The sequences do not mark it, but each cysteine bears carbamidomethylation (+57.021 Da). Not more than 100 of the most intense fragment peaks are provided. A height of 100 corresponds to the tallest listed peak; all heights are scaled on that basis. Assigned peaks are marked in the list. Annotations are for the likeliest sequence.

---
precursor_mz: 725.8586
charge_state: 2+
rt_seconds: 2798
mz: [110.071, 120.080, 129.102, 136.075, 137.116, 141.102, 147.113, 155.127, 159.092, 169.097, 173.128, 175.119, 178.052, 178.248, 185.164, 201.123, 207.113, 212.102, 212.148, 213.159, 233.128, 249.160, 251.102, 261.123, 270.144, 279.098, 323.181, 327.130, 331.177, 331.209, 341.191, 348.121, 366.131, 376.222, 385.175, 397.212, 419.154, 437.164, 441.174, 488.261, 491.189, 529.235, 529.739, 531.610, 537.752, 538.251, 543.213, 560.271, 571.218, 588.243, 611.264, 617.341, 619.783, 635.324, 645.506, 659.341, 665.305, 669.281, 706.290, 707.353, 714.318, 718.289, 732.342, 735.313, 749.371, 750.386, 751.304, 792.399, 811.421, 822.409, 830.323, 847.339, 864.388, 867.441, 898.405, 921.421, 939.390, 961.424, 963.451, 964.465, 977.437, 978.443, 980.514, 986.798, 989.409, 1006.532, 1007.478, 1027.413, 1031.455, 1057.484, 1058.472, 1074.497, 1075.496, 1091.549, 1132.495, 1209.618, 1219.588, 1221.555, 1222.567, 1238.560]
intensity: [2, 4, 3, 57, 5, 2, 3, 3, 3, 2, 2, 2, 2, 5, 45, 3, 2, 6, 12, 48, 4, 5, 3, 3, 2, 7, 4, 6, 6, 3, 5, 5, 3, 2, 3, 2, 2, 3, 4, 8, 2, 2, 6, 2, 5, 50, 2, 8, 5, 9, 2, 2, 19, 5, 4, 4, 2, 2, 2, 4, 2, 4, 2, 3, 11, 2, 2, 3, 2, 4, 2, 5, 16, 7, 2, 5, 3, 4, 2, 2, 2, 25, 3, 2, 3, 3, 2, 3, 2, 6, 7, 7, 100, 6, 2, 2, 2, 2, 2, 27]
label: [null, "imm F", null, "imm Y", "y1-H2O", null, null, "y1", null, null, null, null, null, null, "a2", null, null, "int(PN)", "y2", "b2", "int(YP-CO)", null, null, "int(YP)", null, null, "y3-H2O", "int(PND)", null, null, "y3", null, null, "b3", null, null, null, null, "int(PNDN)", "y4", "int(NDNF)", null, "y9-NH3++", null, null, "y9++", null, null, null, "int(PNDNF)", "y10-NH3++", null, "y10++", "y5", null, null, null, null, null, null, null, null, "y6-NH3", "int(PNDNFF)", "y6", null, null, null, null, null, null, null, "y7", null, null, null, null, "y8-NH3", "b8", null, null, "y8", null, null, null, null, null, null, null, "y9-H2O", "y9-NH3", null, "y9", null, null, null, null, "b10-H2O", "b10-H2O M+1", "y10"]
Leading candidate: VLYPNDNFFEGK[+8.0142]
Confidence in the match: 99%
Modified residues: a heavy SILAC label on K12; Formula: C62[13C]6H95N13[15N]2O20; Theoretical neutral mass: 1449.7020 Da; Intensity explained: 73%; Backbone bonds with an ion: 10 of 11; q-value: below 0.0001; Measured neutral mass: 1449.703 Da; Order not fixed by the main ion series: V1-L2

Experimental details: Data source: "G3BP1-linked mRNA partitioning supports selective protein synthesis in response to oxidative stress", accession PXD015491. This sample is of Homo sapiens origin. Sample details: strain: PC-3; material: cells; extract: streptavidin pull-down of APEX-biotinylated proteins; silac mix: light empty-vector APEX control and heavy APEX-G3BP1. Enzymatic digestion was performed using trypsin. Spectra were recorded on Orbitrap Fusion Lumos using HCD fragmentation.